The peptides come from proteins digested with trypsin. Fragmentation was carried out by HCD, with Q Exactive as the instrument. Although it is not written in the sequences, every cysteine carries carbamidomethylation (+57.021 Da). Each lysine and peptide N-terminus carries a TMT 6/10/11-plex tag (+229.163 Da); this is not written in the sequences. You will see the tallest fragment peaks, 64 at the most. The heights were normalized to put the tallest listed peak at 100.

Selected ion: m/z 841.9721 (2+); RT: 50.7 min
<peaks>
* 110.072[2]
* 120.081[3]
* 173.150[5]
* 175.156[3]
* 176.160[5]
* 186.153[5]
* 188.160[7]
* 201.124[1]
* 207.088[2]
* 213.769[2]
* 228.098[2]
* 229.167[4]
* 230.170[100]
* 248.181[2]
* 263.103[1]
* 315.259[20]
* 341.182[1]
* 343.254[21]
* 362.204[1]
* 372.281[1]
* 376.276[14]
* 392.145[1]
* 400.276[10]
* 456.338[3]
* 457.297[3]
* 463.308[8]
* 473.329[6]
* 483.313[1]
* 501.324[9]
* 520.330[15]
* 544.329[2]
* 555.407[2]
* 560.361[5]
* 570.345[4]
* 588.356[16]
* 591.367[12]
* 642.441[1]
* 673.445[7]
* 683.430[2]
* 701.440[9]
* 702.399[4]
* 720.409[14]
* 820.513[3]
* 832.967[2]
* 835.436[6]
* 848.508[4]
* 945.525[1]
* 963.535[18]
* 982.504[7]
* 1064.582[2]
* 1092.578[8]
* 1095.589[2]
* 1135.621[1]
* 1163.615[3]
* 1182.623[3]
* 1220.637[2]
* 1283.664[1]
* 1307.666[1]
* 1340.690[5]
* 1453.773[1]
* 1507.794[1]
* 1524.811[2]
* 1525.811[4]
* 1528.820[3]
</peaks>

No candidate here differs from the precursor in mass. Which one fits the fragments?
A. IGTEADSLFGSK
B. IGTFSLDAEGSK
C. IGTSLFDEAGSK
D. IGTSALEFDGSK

IGTSLFDEAGSK, choice C.

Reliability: 99%
Ions assigned: y1 376.276 | y2 463.308 | y3 520.330 | y4 591.367 | y5 720.409 | y6 835.436 | y7 982.504 | y8 1095.589 | y9 1182.623 | y10 1283.664 | y11 1340.690 | b1 343.254 | b2 400.276 | b3 501.324 | b4 588.356 | b5 701.440 | b6 848.508 | b7 963.535 | b8 1092.578 | b9 1163.615 | b10 1220.637 | b11 1307.666 | y5-18 702.399 | b3-18 483.313 | b4-18 570.345 | b5-18 683.430 | b7-18 945.525 | a1 315.259 | a2 372.281 | a3 473.329 | a4 560.361 | a5 673.445 | a6 820.513 | a8 1064.582 | a9 1135.621 | p-18^2+ 832.967 | int(SL) 201.124 | int(FD) 263.103 | int(FDE) 392.145 | Imm-F 120.081 | whole tag 230.170